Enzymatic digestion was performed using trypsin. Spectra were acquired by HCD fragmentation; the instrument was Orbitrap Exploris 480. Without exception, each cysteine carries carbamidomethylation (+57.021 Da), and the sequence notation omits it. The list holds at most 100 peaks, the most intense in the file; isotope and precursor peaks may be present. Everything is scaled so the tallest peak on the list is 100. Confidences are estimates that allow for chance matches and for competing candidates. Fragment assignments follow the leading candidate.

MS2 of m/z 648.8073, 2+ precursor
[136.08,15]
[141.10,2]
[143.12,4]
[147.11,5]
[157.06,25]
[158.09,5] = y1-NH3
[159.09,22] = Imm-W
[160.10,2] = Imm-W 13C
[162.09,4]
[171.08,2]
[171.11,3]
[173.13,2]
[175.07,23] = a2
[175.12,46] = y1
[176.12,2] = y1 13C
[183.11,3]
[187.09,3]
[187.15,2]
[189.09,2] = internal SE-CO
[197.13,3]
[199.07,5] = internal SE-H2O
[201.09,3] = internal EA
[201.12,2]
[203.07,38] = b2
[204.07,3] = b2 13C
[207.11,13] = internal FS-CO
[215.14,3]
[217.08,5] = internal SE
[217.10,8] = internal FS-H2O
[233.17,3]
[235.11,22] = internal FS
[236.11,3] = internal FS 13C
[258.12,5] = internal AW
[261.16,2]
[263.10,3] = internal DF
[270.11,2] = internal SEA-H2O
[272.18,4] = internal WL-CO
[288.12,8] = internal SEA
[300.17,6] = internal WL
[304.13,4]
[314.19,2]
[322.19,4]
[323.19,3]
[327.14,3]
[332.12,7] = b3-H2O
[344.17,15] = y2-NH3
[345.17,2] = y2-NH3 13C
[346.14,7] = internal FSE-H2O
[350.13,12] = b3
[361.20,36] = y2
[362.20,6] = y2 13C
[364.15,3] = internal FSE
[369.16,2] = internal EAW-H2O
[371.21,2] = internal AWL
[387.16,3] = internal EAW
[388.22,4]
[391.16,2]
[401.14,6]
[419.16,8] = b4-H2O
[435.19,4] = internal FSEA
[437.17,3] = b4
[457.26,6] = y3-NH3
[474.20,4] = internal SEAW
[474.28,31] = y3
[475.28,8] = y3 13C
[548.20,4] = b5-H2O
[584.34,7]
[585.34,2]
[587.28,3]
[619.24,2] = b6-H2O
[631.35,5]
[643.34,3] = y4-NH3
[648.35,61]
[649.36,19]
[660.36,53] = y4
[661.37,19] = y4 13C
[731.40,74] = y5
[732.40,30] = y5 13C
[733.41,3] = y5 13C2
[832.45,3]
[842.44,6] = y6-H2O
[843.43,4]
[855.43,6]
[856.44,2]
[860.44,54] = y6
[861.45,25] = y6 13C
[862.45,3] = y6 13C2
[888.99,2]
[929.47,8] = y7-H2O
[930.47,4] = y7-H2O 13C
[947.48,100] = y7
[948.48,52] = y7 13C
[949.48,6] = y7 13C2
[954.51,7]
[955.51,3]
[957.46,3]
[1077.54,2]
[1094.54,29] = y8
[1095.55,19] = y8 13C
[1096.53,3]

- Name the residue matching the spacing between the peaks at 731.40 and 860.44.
  Here the gap is 129.04, a match for glutamate (E) with its residue mass of 129.04.

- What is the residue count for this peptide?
  It has 10 residues.

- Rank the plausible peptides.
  {"SDFSEAWLWR": "confident, 99%"}